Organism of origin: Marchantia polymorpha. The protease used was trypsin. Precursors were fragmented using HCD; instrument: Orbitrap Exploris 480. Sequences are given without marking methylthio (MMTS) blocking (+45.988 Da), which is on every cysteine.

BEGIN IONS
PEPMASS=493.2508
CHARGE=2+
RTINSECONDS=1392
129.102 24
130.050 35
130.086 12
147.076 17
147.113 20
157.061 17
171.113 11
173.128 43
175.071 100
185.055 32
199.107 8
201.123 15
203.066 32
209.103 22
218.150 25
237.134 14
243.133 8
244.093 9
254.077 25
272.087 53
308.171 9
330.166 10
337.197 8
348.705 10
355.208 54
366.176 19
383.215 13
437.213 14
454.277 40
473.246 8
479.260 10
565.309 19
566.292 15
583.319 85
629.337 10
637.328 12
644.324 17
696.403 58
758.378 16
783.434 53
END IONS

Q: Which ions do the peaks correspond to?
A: 147.113 [y1]; 218.150 [y2]; 355.208 [y3]; 454.277 [y4]; 583.319 [y5]; 696.403 [y6]; 348.705 [y6²⁺]; 783.434 [y7]; 203.066 [b2]; 129.102 [y1-H2O]; 130.086 [y1-NH3]; 201.123 [y2-NH3]; 337.197 [y3-H2O]; 565.309 [y5-H2O]; 566.292 [y5-NH3]; 383.215 [y7-H2O²⁺]; 185.055 [b2-H2O]; 272.087 [b3-H2O]; 175.071 [a2]; 209.103 [int HA]; 237.134 [int VH]; 243.133 [int LE]; 308.171 [int VHA]; 330.166 [int SLE]; 366.176 [int EVH]; 437.213 [int EVHA]; 479.260 [int LEVH]

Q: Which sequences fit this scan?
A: DSSLEVHAK, 0.99

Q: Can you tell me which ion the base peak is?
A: The signal at m/z 175.071 corresponds to a2, namely the first 2 residues (DS), charge 1+, minus CO.

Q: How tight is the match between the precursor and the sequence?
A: Theoretical m/z = 493.2511, thus error = -0.6 ppm.

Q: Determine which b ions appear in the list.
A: b2.

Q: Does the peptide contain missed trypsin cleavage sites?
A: No.